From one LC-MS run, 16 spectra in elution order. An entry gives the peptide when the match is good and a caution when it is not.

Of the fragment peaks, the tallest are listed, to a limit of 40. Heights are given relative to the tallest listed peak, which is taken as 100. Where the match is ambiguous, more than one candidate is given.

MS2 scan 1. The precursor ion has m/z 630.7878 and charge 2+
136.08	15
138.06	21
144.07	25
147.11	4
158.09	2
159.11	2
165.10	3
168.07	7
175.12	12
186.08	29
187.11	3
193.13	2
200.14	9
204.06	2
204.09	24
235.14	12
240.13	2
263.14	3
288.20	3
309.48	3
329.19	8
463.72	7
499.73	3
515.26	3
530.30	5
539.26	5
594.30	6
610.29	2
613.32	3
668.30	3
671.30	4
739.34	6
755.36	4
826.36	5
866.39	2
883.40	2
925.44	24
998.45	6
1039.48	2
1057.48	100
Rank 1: YVDQN[Deamidated]KDSYK
Reliability: 0.40
Fragment ions: y1+ (147.11), y6+ (755.36), y8+ (998.45), y8++ (499.73), b2+ (263.14), y7-NH3+ (866.39), a2+ (235.14), immonium Y (136.08)

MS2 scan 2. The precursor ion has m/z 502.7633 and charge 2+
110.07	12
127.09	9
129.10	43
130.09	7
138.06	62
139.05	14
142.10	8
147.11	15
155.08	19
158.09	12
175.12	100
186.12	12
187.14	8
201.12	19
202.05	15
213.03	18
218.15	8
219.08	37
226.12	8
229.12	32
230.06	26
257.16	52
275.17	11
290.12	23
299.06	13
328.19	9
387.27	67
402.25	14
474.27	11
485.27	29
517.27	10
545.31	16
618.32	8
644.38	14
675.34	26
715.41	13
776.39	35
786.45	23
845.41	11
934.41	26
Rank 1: AM[Oxidation]AAVAAQGKA
Reliability: 0.99
Mods: oxidation on M2; Monoisotopic mass: 1003.5121 Da; Cleavages seen: 7 of 10; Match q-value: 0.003; Organism: Bombyx mori
Fragment ions: y2+ (218.15), y3+ (275.17), y5+ (474.27), y6+ (545.31), y7+ (644.38), y8+ (715.41), y9+ (786.45), b2+ (219.08), b3+ (290.12), y2-NH3+ (201.12), y3-H2O+ (257.16), b2-CH4SO+ (155.08), b3-CH4SO+ (226.12)

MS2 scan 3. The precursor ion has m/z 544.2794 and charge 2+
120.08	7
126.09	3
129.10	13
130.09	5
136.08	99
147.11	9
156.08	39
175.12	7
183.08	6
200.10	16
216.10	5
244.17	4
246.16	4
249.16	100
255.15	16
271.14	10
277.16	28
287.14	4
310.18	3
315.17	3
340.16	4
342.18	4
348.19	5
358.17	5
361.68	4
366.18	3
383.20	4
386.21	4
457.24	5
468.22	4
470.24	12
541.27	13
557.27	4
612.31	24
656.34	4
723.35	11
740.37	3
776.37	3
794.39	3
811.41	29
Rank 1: YIAQAASQVH
Reliability: 0.99
Mods: none; Monoisotopic mass: 1086.5458 Da; Cleavages seen: 8 of 9; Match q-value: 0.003
Fragment ions: y1+ (156.08), y2+ (255.15), y3+ (383.20), y4+ (470.24), y5+ (541.27), y5++ (271.14), y6+ (612.31), y7+ (740.37), y8+ (811.41), b2+ (277.16), b3+ (348.19), y3-NH3+ (366.18), y7-NH3+ (723.35), y7-H2O++ (361.68), y8-NH3+ (794.39), a2+ (249.16), internal-AQ (200.10), internal-SQ (216.10), internal-ASQ (287.14), internal-SQV (315.17), internal-AQAA (342.18), internal-ASQV (386.21), immonium Y (136.08)

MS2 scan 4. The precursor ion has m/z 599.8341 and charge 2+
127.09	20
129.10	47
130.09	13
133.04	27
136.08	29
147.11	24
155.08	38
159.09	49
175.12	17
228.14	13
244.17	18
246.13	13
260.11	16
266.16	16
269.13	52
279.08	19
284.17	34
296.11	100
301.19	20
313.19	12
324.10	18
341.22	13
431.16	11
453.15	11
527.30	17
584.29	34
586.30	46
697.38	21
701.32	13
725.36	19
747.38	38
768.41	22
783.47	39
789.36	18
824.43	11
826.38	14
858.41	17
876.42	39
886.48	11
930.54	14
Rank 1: [Delta:H(2)C(2)]-AGNFGKPSIGPK
Reliability: 0.85
Mods: an acetaldehyde adduct on the N-terminus; Monoisotopic mass: 1197.6506 Da; Cleavages seen: 6 of 11; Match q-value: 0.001; Organism: Bombyx mori
Fragment ions: y1+ (147.11), y2+ (244.17), y3+ (301.19), y8+ (783.47), y9+ (930.54), b2+ (155.08), b3+ (269.13), y1-H2O+ (129.10), y1-NH3+ (130.09), b6-NH3+ (584.29), a2+ (127.09), internal-KPS (313.19)

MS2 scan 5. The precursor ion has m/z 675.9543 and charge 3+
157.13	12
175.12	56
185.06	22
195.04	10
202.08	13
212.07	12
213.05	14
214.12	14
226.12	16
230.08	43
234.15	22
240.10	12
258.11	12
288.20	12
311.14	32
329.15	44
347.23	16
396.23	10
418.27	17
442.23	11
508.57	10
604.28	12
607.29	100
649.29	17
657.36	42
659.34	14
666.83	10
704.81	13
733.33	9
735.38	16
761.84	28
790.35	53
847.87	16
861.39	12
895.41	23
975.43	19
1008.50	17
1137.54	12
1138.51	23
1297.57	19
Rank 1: DNTDGPQC[Carbamidomethyl]ELC[Carbamidomethyl]KPGYDR via the M+1 peak
Reliability: 0.99
Mods: carbamidomethylation on C8 and carbamidomethylation on C11; Monoisotopic mass: 2023.8364 Da; Cleavages seen: 11 of 16; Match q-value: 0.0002
Fragment ions: y1+ (175.12), y5+ (607.29), y6+ (735.38), y7+ (895.41), y8+ (1008.50), y9+ (1137.54), y10+ (1297.57), y10++ (649.29), y12++ (761.84), y13++ (790.35), y14++ (847.87), b2+ (230.08), y11-NH3++ (704.81), b2-H2O+ (212.07), b2-NH3+ (213.05), a2+ (202.08), internal-PQ (226.12)

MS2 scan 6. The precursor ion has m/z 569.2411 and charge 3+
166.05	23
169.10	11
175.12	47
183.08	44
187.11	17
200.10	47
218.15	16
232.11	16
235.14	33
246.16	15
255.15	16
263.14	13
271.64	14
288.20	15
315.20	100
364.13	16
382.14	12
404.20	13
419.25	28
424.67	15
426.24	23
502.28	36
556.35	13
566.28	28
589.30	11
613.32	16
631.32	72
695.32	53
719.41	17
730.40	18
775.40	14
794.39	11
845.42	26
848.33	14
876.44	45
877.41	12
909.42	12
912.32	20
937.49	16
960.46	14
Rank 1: MKQMM[Dioxidation]DDVEM[Oxidation]MIR
Reliability: 0.35
Alternatives: MKQM[Dioxidation]MDDVEM[Oxidation]MIR, 0.35; M[Dioxidation]KQMMDDVEM[Oxidation]MIR, 0.15
Fragment ions (best match): y1+ (175.12), y2+ (288.20), y3+ (419.25), y4+ (566.28), y5+ (695.32), y6+ (794.39), y7+ (909.42), y4-CH4SO+ (502.28), y5-CH4SO+ (631.32), y6-CH4SO+ (730.40), y7-CH4SO+ (845.42)

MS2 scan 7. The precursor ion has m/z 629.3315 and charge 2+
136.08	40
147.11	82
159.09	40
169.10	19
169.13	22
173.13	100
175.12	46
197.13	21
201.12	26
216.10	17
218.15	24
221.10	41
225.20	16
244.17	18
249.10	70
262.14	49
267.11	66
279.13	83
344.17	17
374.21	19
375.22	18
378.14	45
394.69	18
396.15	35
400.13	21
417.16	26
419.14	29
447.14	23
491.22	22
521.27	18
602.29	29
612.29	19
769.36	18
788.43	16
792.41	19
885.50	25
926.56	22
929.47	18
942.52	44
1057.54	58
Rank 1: EHEIIM[Oxidation]LIDK via the M+1 peak
Reliability: 0.99
Mods: oxidation on M6; Monoisotopic mass: 1255.6482 Da; Cleavages seen: 6 of 9; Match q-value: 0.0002
Fragment ions: y1+ (147.11), y2+ (262.14), y3+ (375.22), b2+ (267.11), b3+ (396.15), b6+ (769.36), y8-CH4SO+ (926.56), b2-H2O+ (249.10), b3-H2O+ (378.14), b4-H2O+ (491.22), internal-IIM[Oxidation] (374.21)

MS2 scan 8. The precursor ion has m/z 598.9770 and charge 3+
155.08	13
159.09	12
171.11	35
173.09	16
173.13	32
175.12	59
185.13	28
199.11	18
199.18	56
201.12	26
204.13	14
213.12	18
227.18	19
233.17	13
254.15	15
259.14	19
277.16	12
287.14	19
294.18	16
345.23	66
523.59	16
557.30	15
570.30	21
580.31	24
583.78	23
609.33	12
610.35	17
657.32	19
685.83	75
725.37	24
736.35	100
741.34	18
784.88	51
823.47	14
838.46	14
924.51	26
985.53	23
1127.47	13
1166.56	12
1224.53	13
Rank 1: ILPTGFSDH[Carbamidomethyl]VNPDGIR
Reliability: 0.60
Alternatives: ILPTGFSD[Carbamidomethyl]HVNPDGIR, 0.10
Fragment ions (best match): y1+ (175.12), y3+ (345.23), y5+ (557.30), y10+ (1166.56), y10++ (583.78), y11++ (657.32), y12++ (685.83), y13++ (736.35), y14++ (784.88), y14+++ (523.59), b2+ (227.18), a2+ (199.18), internal-GI (171.11), internal-PT (199.11)

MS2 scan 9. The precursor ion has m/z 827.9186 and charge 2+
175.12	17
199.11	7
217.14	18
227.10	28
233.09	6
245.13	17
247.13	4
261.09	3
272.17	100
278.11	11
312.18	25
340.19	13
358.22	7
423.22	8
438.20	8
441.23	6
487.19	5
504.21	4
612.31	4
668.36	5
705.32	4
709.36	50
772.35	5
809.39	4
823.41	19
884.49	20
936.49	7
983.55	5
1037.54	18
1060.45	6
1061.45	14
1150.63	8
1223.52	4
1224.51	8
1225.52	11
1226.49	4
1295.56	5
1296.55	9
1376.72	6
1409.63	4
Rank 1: YNPEITLNPPQDPR via the M+1 peak
Reliability: 0.99
Mods: none; Monoisotopic mass: 1652.8158 Da; Cleavages seen: 9 of 13; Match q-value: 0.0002; Organism: Bombyx mori
Fragment ions: y1+ (175.12), y2+ (272.17), y5+ (612.31), y6+ (709.36), y7+ (823.41), y8+ (936.49), y9+ (1037.54), y10+ (1150.63), y12+ (1376.72), b2+ (278.11), b4+ (504.21), b2-NH3+ (261.09), b4-NH3+ (487.19), internal-PE-CO (199.11), internal-PE (227.10), internal-PEI (340.19), internal-PPQD (438.20), internal-PEIT (441.23), internal-PEITLN (668.36)

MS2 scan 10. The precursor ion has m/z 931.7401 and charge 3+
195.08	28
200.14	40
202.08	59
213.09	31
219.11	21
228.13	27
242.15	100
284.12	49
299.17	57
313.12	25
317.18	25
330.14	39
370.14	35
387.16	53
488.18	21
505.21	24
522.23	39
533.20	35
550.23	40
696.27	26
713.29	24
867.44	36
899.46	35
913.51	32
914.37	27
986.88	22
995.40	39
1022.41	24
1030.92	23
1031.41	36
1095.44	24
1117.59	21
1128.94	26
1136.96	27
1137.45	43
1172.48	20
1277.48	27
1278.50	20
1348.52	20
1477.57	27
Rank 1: SNQGYYGC[Carbamidomethyl]TASNEHGAEYAETALQVA via the M+2 peak
Reliability: 0.90
Mods: carbamidomethylation on C8; Monoisotopic mass: 2790.1828 Da; Cleavages seen: 10 of 25; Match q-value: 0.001
Fragment ions: y3+ (317.18), b2+ (202.08), b3+ (330.14), b4+ (387.16), b5+ (550.23), b6+ (713.29), b9+ (1031.41), b18++ (995.40), b19++ (1030.92), b20++ (1095.44), y3-H2O+ (299.17), b3-NH3+ (313.12), b4-NH3+ (370.14), b5-NH3+ (533.20), b6-NH3+ (696.27), b18-NH3++ (986.88), b19-NH3++ (1022.41), b21-H2O++ (1136.96), b21-NH3++ (1137.45), b22-H2O++ (1172.48), a5+ (522.23), internal-QV-CO (200.14), internal-QV (228.13), internal-LQ (242.15)

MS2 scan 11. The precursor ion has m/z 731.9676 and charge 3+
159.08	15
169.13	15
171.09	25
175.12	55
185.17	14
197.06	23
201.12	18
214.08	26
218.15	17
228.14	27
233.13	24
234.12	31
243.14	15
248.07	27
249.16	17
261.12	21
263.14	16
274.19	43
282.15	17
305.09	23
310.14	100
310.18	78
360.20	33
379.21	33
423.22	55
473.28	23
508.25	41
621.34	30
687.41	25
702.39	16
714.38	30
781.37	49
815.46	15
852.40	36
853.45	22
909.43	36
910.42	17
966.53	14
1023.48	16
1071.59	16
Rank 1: SC[Carbamidomethyl]GIDDFTC[Carbamidomethyl]NNGAC[Carbamidomethyl]IEGFR via the M+1 peak
Reliability: 0.98
Mods: carbamidomethylation on C2, carbamidomethylation on C9 and carbamidomethylation on C14; Monoisotopic mass: 2191.8721 Da; Cleavages seen: 9 of 18; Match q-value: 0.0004
Fragment ions: y1+ (175.12), y3+ (379.21), y4+ (508.25), y5+ (621.34), y6+ (781.37), y7+ (852.40), y8+ (909.43), b2+ (248.07), b3+ (305.09)

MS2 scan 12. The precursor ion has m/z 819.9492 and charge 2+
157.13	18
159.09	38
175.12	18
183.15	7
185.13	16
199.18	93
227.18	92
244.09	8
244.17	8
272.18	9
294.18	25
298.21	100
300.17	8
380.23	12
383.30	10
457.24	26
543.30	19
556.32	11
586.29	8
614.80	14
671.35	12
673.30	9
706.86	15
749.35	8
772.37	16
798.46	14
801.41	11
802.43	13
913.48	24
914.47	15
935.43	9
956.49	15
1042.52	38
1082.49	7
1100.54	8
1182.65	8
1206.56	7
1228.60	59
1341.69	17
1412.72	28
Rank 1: LIALWEN[Deamidated]NKVYFK
Reliability: 0.95
Mods: deamidation on N7; Monoisotopic mass: 1637.8817 Da; Cleavages seen: 9 of 12; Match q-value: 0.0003
Fragment ions: y2+ (294.18), y3+ (457.24), y4+ (556.32), y6+ (798.46), y7+ (913.48), y8+ (1042.52), y9+ (1228.60), y9++ (614.80), y10+ (1341.69), y10++ (671.35), y11+ (1412.72), y11++ (706.86), b2+ (227.18), b3+ (298.21), b10+ (1182.65), a2+ (199.18), internal-IA-CO (157.13), internal-IA (185.13), internal-LW-CO (272.18), internal-LW (300.17), immonium W (159.09)

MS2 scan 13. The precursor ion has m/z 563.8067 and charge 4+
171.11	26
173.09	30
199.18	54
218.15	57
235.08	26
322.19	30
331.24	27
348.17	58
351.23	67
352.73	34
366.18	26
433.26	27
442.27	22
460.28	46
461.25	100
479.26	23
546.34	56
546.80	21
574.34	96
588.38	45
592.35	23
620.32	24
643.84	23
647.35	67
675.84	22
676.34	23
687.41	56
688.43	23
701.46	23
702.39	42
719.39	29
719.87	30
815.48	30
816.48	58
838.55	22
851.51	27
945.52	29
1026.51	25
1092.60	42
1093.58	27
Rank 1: no reliable match

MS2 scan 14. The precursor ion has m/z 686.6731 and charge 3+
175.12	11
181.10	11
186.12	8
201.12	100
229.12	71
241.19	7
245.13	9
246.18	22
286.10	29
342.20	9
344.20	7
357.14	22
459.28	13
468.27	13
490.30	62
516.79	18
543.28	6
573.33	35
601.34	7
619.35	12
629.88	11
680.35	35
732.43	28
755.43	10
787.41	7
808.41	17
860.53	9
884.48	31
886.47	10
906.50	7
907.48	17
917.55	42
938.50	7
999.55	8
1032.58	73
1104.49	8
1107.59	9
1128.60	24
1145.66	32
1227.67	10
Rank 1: [Acetyl]-AGDAVQGFYSLVQPDGVHR
Reliability: 0.35
Fragment ions: y1+ (175.12), y4+ (468.27), y6+ (680.35), y7+ (808.41), y8+ (907.48), y10+ (1107.59), b3+ (286.10), b4+ (357.14)

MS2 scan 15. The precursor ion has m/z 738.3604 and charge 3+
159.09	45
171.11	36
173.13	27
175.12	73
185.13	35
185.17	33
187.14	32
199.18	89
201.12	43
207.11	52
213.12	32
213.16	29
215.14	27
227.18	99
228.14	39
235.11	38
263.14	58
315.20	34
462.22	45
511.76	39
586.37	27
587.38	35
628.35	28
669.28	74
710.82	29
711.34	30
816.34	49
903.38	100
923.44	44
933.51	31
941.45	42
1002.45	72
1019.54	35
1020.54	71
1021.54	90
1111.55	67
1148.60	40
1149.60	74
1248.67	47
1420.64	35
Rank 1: RPDGVWETVAVVSFGYGC[Carbamidomethyl]GR via the M+1 peak
Reliability: 0.90
Mods: carbamidomethylation on C18; Monoisotopic mass: 2211.0531 Da; Cleavages seen: 8 of 19; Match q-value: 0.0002; Organism: Bombyx mori
Fragment ions: y1+ (175.12), y6+ (669.28), y7+ (816.34), y8+ (903.38), y9+ (1002.45), b5++ (263.14), b8+ (941.45), b10+ (1111.55), b8-H2O+ (923.44), b8-H2O++ (462.22), b9-H2O++ (511.76), immonium W (159.09)

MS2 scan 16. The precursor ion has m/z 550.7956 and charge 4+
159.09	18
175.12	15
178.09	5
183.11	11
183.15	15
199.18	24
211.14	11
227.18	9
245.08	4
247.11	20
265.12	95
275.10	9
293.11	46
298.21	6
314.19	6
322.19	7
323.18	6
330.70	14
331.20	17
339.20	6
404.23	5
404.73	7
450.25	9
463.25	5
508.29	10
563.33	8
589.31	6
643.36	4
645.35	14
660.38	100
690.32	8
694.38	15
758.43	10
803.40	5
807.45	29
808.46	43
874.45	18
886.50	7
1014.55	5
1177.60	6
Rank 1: [Acetyl]-LWEDVKPLYQQLHAYVR
Reliability: 0.80
Fragment ions: y1+ (175.12), y4+ (508.29), y5+ (645.35), y5++ (323.18), y6+ (758.43), y7+ (886.50), y8+ (1014.55), y9+ (1177.60), y9++ (589.31), y11++ (694.38), y11+++ (463.25), a2+ (314.19), immonium W (159.09)

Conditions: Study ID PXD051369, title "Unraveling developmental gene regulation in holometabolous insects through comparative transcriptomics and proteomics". Source species: Bombyx mori. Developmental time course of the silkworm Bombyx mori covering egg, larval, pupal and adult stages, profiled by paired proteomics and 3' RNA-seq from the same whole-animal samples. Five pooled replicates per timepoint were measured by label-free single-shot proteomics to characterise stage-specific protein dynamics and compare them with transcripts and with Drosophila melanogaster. Experimental condition: material: whole animal; time: pupa, day 3 post-pupation; stage: pupa. Digestion was done with trypsin. Instrument: Orbitrap Exploris 480; fragmentation: HCD.